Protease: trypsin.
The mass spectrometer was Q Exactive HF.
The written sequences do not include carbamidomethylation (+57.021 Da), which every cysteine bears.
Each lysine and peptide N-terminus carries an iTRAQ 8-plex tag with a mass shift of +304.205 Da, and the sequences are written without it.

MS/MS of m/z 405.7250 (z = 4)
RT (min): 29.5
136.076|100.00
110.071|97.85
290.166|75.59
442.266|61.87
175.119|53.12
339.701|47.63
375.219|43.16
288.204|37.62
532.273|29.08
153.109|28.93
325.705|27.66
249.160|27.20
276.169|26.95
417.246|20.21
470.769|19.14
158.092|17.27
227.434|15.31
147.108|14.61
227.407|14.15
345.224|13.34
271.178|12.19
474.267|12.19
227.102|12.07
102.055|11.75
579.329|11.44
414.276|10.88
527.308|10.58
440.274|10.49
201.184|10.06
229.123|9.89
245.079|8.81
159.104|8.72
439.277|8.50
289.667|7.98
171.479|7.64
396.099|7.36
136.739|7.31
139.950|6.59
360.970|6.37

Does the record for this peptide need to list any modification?
No, none to report.

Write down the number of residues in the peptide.
11 residues long.

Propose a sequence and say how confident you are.
  HHVAPELDELR [99%]

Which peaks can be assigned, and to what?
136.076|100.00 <unknown>
110.071|97.85 <imm H>
290.166|75.59 <b2(2+)>
442.266|61.87 <b1>
175.119|53.12 <y1>
339.701|47.63 <b3(2+)>
375.219|43.16 <b4(2+)>
288.204|37.62 <y2>
532.273|29.08 <y4>
153.109|28.93 <unknown>
325.705|27.66 <unknown>
249.160|27.20 <unknown>
276.169|26.95 <unknown>
417.246|20.21 <y3>
470.769|19.14 <unknown>
158.092|17.27 <y1-NH3>
227.434|15.31 <unknown>
147.108|14.61 <unknown>
227.407|14.15 <unknown>
345.224|13.34 <unknown>
271.178|12.19 <y2-NH3>
474.267|12.19 <unknown>
227.102|12.07 <int. PE>
102.055|11.75 <imm E>
579.329|11.44 <b2>
414.276|10.88 <a1>
527.308|10.58 <unknown>
440.274|10.49 <unknown>
201.184|10.06 <unknown>
229.123|9.89 <unknown>
245.079|8.81 <int. DE>
159.104|8.72 <unknown>
439.277|8.50 <unknown>
289.667|7.98 <unknown>
171.479|7.64 <unknown>
396.099|7.36 <unknown>
136.739|7.31 <unknown>
139.950|6.59 <unknown>
360.970|6.37 <unknown>

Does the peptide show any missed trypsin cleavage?
Missed sites: 0.

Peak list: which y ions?
y1, y2, y3 and y4.